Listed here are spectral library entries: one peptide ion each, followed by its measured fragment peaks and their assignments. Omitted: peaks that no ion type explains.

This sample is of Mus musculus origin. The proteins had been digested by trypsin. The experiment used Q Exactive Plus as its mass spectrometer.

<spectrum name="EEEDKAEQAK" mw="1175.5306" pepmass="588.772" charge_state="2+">
<peak_mz>84.045 84.082 101.071 102.055 129.102 130.086 147.113 218.150 231.098 241.082 259.093 329.183 346.206 450.728 546.287 579.772 674.379 789.415 813.335 918.451</peak_mz>
<i>35.0 61.9 11.3 34.1 100.0 44.2 47.1 36.1 20.9 34.0 33.6 10.5 13.0 11.4 48.6 14.9 31.1 12.8 12.3 16.7</i>
<label>"Imm-E-H2O" "Imm-K-NH3" "Imm-Q" "a1" "y1-H2O" "y1-NH3" "y1" "y2" "a2" "b2-H2O" "b2" "y3-NH3" "y3" "y8-H2O++" "y5" "precursor-H2O++" "y6" "y7" "b7-H2O" "y8"</label>
</spectrum>
Certainty: 0.99

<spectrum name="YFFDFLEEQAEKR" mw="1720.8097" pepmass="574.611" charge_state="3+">
<peak_mz>120.081 136.076 175.119 215.139 233.165 235.108 243.134 258.109 261.158 263.103 283.143 303.213 311.138 410.171 432.257 503.295 631.349 760.400 889.435 1002.520 1149.577 1264.616</peak_mz>
<i>97.5 100.0 29.0 3.7 3.2 14.8 5.2 4.4 4.5 17.0 59.0 15.1 11.5 17.0 4.1 5.0 11.7 22.1 43.3 12.6 12.9 4.8</i>
<label>"Imm-F" "Imm-Y" "y1" "int. LE-CO" "int. FL-CO" "int. FD-CO" "int. LE" "int. EQ" "int. FL" "int. FD" "a2" "y2" "b2" "int. FFD" "y3" "y4" "y5" "y6" "y7" "y8" "y9" "y10"</label>
</spectrum>
Certainty: 0.99

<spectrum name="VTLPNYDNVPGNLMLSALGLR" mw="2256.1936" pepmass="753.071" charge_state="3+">
<peak_mz>155.081 175.118 183.113 201.122 212.102 269.124 288.203 345.222 375.165 382.206 458.307 490.195 529.342 604.234 616.378 703.306 729.461 860.504 899.425 1016.506 1144.637 1224.683 1241.702</peak_mz>
<i>9.5 29.6 13.0 11.3 15.5 72.0 8.4 15.3 9.0 11.6 12.2 10.4 28.0 17.4 81.3 37.4 100.0 97.9 12.9 27.8 13.2 10.0 64.4</i>
<label>"int. PG" "y1" "b2-H2O" "b2" "int. PN" "int. PGN" "y2" "y3" "int. PNY" "int. PGNL" "y4" "int. PNYD" "y5" "int. PNYDN" "y6" "int. PNYDNV" "y7" "y8" "b8-H2O" "b9" "y11" "y12-NH3" "y12"</label>
</spectrum>
Certainty: 0.99

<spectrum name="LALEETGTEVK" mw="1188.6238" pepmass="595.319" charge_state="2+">
<peak_mz>84.045 84.081 86.097 102.055 129.102 130.086 147.113 157.133 185.128 215.139 243.134 246.181 288.118 298.212 314.172 357.213 372.176 375.223 389.167 533.292 634.338 745.376 763.380 874.411 892.424 1005.510 1076.543</peak_mz>
<i>5.1 6.0 100.0 12.4 15.9 1.9 7.8 38.5 47.0 11.3 14.1 8.9 1.7 4.9 1.5 1.9 2.1 1.7 1.4 10.4 17.2 7.7 26.9 7.5 29.7 21.9 7.2</i>
<label>"Imm-E-H2O" "Imm-K-NH3" "Imm-L/I" "Imm-E" "y1-H2O" "y1-NH3" "y1" "a2" "b2" "int. LE-CO" "int. LE" "y2" "int. ETG" "b3" "int. ALE" "y3-H2O" "int. LEE" "y3" "int. ETGT" "y5" "y6" "y7-H2O" "y7" "y8-H2O" "y8" "y9" "y10"</label>
</spectrum>
Certainty: 0.99